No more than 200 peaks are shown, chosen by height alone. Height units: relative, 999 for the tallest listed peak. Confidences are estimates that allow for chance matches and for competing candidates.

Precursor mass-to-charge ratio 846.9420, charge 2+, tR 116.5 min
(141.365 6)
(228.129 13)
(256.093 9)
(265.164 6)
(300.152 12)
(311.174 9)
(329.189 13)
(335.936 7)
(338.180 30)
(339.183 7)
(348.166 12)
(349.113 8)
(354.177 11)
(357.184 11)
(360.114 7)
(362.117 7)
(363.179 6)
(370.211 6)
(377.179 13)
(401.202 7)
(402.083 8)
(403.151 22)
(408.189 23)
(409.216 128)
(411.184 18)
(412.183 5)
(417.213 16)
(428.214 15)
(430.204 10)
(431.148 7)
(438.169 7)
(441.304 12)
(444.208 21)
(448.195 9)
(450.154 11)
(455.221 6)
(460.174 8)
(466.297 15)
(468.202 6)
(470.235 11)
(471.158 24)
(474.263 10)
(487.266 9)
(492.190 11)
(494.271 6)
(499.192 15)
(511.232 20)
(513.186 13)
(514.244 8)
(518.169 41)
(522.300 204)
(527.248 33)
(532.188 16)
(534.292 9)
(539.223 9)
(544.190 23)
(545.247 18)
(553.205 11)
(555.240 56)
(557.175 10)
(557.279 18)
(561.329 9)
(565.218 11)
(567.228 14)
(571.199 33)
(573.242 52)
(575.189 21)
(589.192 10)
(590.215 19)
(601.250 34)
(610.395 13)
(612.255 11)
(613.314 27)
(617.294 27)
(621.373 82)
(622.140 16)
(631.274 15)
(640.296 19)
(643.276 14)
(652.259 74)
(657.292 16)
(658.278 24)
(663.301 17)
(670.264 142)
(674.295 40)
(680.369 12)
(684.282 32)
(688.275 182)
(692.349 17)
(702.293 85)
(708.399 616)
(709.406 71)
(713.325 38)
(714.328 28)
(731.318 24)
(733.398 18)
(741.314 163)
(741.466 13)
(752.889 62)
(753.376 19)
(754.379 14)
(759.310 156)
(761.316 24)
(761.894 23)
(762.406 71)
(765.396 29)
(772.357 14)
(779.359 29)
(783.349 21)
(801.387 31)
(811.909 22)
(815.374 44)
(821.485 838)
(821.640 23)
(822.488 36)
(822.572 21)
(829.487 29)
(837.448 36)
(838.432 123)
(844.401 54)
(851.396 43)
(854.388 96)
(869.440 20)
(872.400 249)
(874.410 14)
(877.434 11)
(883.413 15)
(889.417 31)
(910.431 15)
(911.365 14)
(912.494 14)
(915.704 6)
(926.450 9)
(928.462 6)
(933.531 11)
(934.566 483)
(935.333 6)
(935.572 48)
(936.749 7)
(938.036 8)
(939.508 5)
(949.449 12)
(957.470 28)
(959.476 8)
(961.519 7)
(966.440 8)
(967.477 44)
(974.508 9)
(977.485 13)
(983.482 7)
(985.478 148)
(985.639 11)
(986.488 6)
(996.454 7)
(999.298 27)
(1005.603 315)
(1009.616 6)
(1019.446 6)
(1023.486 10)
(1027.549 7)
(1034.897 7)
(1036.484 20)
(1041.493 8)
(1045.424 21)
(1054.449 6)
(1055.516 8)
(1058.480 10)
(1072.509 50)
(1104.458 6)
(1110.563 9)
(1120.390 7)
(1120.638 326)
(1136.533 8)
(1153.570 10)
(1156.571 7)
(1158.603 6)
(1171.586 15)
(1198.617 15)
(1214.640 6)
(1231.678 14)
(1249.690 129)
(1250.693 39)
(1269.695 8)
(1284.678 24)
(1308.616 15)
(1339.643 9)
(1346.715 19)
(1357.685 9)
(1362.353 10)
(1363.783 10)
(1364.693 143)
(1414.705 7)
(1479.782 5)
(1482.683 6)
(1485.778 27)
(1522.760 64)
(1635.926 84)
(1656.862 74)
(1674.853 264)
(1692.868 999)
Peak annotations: 338.180: y2, 409.216: y3, 522.300: y4, 621.373: y5, 708.399: y6, 821.485: y7, 934.566: y8, 1005.603: y9, 1120.638: y10, 1249.690: y11, 1364.693: y12, 1522.760: y14, 761.894: y14++, 228.129: b3, 444.208: b5, 573.242: b6, 688.275: b7, 759.310: b8, 872.400: b9, 985.478: b10, 1072.509: b11, 1171.586: b12, 1284.678: b13, 1231.678: y11-H2O, 752.889: y14-H2O++, 753.376: y14-NH3++, 311.174: b4-H2O, 555.240: b6-H2O, 670.264: b7-H2O, 741.314: b8-H2O, 854.388: b9-H2O, 967.477: b10-H2O, 1153.570: b12-H2O, 731.318: a8, 844.401: a9, 838.432: parent-NH3++, 1692.868: parent, 300.152: int. DAI, 339.183: y2 isotope, 709.406: y6 isotope, 822.488: y7 isotope, 935.572: y8 isotope, 986.488: b10 isotope, 1250.693: y11 isotope
Candidate: GLGTDEDAIISVLAYR [confident, 99%]
Calculated mass: 1691.8730 Da | Precursor mass error: -2.1 ppm | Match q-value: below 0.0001 | From protein: Annexin A4 (ANXA4, P09525) | Organism: Homo sapiens

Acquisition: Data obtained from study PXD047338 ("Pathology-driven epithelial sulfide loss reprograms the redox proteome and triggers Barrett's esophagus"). Organism: Homo sapiens. Sample conditions: material: esophageal biopsy. Proteolytic enzyme: trypsin. Acquisition was done on timsTOF Pro 2.